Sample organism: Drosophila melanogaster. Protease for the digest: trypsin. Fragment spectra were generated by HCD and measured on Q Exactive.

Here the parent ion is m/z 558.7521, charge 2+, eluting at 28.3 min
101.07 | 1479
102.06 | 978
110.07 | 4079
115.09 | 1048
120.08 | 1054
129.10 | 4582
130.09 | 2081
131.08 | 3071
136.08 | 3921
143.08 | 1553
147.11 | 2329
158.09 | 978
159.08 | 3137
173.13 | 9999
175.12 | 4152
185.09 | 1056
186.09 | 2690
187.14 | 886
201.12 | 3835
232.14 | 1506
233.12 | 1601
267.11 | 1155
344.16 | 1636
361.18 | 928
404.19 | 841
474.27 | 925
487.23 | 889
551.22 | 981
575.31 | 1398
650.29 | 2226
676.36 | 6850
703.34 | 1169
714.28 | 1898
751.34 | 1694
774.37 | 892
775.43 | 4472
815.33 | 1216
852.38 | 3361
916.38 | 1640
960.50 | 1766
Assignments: 175.12: y_1; 404.19: y_3; 551.22: y_4; 714.28: y_5; 815.33: y_6; 916.38: y_7; 201.12: b_2; 158.09: y_1-NH3; 487.23: y_4-CH4SO; 267.11: y_4-H2O²⁺; 650.29: y_5-CH4SO; 751.34: y_6-CH4SO; 852.38: y_7-CH4SO; 173.13: a_2; 136.08: immonium Y
Rank 1: SLTTYM[+15.9949]NDR (99%)
Mods: oxidation on M6
Bonds covered: 6 of 8
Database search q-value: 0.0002
Observed mass: 1115.490 Da